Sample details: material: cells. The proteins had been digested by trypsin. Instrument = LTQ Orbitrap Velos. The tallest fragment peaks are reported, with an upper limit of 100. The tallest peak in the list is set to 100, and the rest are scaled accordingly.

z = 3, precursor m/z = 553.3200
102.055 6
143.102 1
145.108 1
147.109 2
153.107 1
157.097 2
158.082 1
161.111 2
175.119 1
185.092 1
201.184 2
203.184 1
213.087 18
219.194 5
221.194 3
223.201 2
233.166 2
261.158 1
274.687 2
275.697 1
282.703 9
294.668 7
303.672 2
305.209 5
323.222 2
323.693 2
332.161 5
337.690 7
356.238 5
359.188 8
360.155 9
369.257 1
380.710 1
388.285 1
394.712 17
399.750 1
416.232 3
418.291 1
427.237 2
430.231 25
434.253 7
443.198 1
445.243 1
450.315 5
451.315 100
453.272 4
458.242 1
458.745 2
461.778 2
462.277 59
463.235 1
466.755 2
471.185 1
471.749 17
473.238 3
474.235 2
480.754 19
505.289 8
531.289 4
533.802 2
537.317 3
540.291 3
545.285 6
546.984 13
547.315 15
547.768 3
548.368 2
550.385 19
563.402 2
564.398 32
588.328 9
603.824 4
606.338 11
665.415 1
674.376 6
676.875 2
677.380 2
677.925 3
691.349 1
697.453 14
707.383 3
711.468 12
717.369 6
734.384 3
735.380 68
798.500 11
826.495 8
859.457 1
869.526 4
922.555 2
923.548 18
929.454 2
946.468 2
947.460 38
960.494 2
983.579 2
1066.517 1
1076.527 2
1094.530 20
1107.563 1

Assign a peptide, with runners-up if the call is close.
[+304.2054]-EATEPDFLK[+304.2054] 90%

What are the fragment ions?
  102.055 immonium E
  185.092 internal PD-CO
  213.087 internal PD
  233.166 internal FL-CO
  261.158 internal FL
  282.703 y(2)^2+
  305.209 tag ion
  356.238 y(3)^2+
  360.155 internal PDF
  434.253 b(1)
  451.315 y(1)
  453.272 y(5)-H2O^2+
  462.277 y(5)^2+
  473.238 internal PDFL
  505.289 b(2)
  564.398 y(2)
  588.328 b(3)-H2O
  606.338 b(3)
  707.383 a(4)
  711.468 y(3)
  717.369 b(4)-H2O
  735.380 b(4)
  826.495 y(4)
  923.548 y(5)
  929.454 b(6)-H2O
  947.460 b(6)
  1094.530 b(7)

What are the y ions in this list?
y1, y2, y3, y4 and y5.

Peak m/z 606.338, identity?
The signal at m/z 606.338 corresponds to b(3), namely the first 3 residues (EAT), charge 1+.

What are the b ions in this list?
b1, b2, b3, b4, b6 and b7.

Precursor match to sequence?
A theoretical m/z of 553.3134 puts the error at +11.9 ppm.